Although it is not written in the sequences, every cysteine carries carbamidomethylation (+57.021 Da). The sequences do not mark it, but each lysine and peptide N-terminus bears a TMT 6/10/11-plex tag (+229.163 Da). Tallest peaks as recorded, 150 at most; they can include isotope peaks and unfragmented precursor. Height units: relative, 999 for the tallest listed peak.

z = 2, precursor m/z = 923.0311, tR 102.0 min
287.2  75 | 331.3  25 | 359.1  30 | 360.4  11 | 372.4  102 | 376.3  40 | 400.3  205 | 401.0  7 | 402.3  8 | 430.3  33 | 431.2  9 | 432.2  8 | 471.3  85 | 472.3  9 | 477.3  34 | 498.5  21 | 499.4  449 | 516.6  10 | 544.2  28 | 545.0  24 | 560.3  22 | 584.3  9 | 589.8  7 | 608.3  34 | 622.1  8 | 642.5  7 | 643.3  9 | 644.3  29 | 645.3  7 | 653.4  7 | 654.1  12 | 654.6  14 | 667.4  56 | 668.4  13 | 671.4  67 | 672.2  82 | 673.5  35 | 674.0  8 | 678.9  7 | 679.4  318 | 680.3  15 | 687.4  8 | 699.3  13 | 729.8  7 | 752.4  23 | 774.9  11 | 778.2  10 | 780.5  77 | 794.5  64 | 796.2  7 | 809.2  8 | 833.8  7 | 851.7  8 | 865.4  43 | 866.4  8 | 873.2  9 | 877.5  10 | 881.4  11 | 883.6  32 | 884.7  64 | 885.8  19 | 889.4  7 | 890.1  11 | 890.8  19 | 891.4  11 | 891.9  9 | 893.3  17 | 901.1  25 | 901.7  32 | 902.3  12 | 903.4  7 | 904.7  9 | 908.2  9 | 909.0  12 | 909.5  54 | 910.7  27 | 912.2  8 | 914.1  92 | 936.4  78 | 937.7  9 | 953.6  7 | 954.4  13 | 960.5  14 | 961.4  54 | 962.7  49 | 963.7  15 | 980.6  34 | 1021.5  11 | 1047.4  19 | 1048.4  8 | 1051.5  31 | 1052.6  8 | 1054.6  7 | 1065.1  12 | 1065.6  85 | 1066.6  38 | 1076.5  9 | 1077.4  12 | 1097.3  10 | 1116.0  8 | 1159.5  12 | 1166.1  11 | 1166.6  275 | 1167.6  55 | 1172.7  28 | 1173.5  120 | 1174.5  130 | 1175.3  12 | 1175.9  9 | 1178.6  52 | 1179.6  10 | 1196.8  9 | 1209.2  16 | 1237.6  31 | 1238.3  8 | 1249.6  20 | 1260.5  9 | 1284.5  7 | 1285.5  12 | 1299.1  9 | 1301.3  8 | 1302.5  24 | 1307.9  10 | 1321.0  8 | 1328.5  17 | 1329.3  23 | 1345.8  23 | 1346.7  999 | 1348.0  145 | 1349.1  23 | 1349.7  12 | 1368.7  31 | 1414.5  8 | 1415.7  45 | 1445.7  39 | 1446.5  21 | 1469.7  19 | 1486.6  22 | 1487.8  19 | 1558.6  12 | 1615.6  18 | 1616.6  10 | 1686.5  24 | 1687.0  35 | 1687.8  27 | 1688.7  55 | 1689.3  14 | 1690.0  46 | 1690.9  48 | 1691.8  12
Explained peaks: 376.3 = y1 +K | 477.3 = y2 +T | 608.3 = y3 +M | 679.4 = y4 +A | 794.5 = y5 +D | 865.4 = y6 +A | 936.4 = y7 +A | 1065.6 = y8 +E | 1178.6 = y9 +I | 1249.6 = y10 +A | 1346.7 = y11 +P | 1445.7 = y12 +V | 287.2 = b1 +G | 400.3 = b2 +L | 499.4 = b3 +V | 667.4 = b5 +PA | 780.5 = b6 +I | 909.5 = b7 +E | 980.6 = b8 +A | 1051.5 = b9 +A | 1166.6 = b10 +D | 1237.6 = b11 +A | 1368.7 = b12 +M | 962.7 = b8-H2O | 372.4 = a2 | 471.3 = a3 | 914.1 = precursor-H2O++ | 668.4 = b5 M+1 | 680.3 = y4 M+1 | 866.4 = y6 M+1 | 910.7 = b7 M+1 | 963.7 = b8-H2O M+1 | 1052.6 = b9 M+1 | 1066.6 = y8 M+1 | 1167.6 = b10 M+1 | 1179.6 = y9 M+1
Suggested sequence: GLVPAIEAADAMTK, probability 99%
Elemental formula: C76[13C]8H143N17[15N]2O24S
Calculated mass: 1844.0483 Da
Backbone bonds with an ion: 13 of 13
Stretches of unproven order: none

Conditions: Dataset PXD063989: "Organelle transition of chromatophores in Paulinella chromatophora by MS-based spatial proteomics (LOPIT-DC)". In terms of species, the sample is from Paulinella chromatophora. Spatial proteomics (LOPIT-DC) of the amoeba Paulinella chromatophora to map protein localisation, including the recently acquired photosynthetic chromatophore organelle. Four independent cultures were lysed and fractionated by differential ultracentrifugation into 10 fractions plus whole cell lysate, which were TMT-labelled and pooled per replicate. Conditions of this sample: material: cells; channels: 10 differential centrifugation fractions plus whole cell lysate. The protease used was trypsin. MS2 spectra: CID, acquired on Orbitrap Fusion Lumos. Expect fragment mass errors of up to 0.5 m/z.